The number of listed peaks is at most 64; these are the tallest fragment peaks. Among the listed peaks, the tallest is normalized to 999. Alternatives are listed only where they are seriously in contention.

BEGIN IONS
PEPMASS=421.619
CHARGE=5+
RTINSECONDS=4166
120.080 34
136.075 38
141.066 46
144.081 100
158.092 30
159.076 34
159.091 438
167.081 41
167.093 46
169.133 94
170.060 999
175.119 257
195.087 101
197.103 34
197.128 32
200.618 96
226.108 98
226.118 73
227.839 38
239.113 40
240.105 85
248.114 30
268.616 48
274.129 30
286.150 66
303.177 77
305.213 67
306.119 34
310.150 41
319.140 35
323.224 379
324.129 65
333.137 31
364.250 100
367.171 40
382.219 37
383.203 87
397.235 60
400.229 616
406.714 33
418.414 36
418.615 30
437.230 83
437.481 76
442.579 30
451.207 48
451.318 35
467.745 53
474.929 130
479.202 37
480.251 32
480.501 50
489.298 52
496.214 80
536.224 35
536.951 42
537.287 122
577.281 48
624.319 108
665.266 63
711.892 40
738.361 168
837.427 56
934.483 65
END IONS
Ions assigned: 175.12 [y1 +R]; 303.18 [y2 +Q]; 400.23 [y3 +P]; 200.62 [y3 2+]; 537.29 [y4 +H]; 624.32 [y5 +S]; 738.36 [y6 +N]; 837.43 [y7 +V]; 934.48 [y8 +P]; 467.75 [y8 2+]; 158.09 [y1-NH3]; 286.15 [y2-NH3]; 382.22 [y3-H2O]; 383.20 [y3-NH3]; 306.12 [internal HGE-H2O]; 310.15 [internal ATH]; 324.13 [internal HGE]; 367.17 [internal ATHG]; 159.09 [imm(W)]; 305.21 [whole tag]
Best candidate: (tmtpro)-WATHGEPSPVNSHPQR - almost certain
PTMs: a TMTpro tag on the N-terminus
Chemical formula: C86[13C]7H139N27[15N]2O27
Cleavages seen: 8 of 15
Source protein: Glutamine--fructose-6-phosphate aminotransferase [isomerizing] 1 (GFPT1, Q06210)
Protein positions: 96-111
Protein's organism: Homo sapiens
Measured neutral mass: 2103.059 Da
Order taken from the database: W1-S8

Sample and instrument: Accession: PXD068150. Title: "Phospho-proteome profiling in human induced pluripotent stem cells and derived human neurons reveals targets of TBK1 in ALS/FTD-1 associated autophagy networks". The sample under study is from Homo sapiens. The protein sample was treated with trypsin for digestion. Fragmentation = HCD.